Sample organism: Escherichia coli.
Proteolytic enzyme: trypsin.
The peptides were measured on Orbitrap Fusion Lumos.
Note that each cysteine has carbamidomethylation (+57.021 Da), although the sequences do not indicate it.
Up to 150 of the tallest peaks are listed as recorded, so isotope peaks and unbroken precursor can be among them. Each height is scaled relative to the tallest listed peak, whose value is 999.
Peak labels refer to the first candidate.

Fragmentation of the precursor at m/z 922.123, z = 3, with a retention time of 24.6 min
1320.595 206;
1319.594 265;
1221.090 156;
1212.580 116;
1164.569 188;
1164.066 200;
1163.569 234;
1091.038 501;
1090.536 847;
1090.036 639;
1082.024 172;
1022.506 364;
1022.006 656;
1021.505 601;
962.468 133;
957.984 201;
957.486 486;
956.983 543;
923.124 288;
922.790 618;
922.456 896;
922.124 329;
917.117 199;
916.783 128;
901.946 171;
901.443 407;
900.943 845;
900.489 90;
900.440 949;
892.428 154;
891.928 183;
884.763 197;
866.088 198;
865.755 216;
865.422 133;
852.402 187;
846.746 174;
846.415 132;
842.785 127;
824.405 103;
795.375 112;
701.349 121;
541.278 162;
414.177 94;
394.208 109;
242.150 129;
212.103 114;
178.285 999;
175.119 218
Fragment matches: 900.440 = y(14)++ | 922.456 = precursor+++ 13C | 1090.536 = y(17)++ 13C | 900.943 = y(14)++ 13C | 1022.006 = y(16)++ 13C | 1090.036 = y(17)++ | 922.790 = precursor+++ 13C2 | 1021.505 = y(16)++ | 956.983 = y(15)++ | 1091.038 = y(17)++ 13C2 | 957.486 = y(15)++ 13C | 901.443 = y(14)++ 13C2 | 1022.506 = y(16)++ 13C2 | 922.124 = precursor+++ | 923.124 = precursor+++ 13C3 | 1319.594 = y(10)+ | 1163.569 = y(18)++ | 175.119 = y(1)+ | 865.755 = y(21)+++ 13C | 1320.595 = y(10)+ 13C | 957.984 = y(15)++ 13C2 | 1164.066 = y(18)++ 13C | 866.088 = y(21)+++ 13C2 | 1164.569 = y(18)++ 13C2 | 852.402 = b(8)+ | 891.928 = y(14)-NH3++ | 846.746 = y(20)+++ 13C | 901.946 = y(14)++ 13C3 | 892.428 = y(14)-NH3++ 13C | 865.422 = y(21)+++ | 846.415 = y(20)+++ | 701.349 = y(5)+ | 212.103 = int. PN | 795.375 = y(12)++ | 824.405 = a(8)+ | 414.177 = int. FHE
Match: LGGPNFHEIPINRPTCPYHNFQR
Confidence: 90%
Modifications: only the fixed ones
Chemical formula: C124H182N38O33S
Theoretical neutral mass: 2763.3452 Da
Share of listed intensity explained: 82%
Bond coverage: 11 of 22
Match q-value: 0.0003
Source protein: Catalase HPII (katE, P21179)
Residues: 423-445
Taxon: Escherichia coli
Observed mass: 2763.347 Da
Residues whose order the peaks leave open: L1-G2, P4-N5, P10-I11, N12-R13, P14-Y18, H19-Q22